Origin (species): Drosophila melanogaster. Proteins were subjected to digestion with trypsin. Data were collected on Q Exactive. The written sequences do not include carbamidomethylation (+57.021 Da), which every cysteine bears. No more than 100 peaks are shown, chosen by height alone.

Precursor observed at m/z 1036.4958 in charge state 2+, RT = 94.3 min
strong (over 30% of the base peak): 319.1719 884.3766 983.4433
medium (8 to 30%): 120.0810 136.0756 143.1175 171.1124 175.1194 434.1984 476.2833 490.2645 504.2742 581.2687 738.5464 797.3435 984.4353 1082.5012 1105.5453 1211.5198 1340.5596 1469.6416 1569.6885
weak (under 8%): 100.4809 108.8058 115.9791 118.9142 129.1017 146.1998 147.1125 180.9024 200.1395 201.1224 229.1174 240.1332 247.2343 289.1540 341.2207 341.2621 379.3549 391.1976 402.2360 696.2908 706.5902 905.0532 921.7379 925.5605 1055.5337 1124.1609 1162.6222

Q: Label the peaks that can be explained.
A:
- 175.12: y1 +R
- 319.17: y3 +GS
- 434.20: y4 +N[Deamidated]
- 581.27: y5 +F
- 696.29: y6 +D
- 797.34: y7 +T
- 884.38: y8 +S
- 983.44: y9 +V
- 1082.50: y10 +V
- 1469.64: y13 +EEE
- 171.11: b2 +GI
- 341.22: b4 +LG
- 504.27: b5 +Y
- 143.12: a2
- 476.28: a5
- 201.12: int(VE-CO)
- 229.12: int(VE)
- 120.08: F immonium
- 136.08: Y immonium

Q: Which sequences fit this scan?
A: GILGYVEEEVVSTDFN[Deamidated]GSR
Reliability: 99%
Lower-ranked matches: none in contention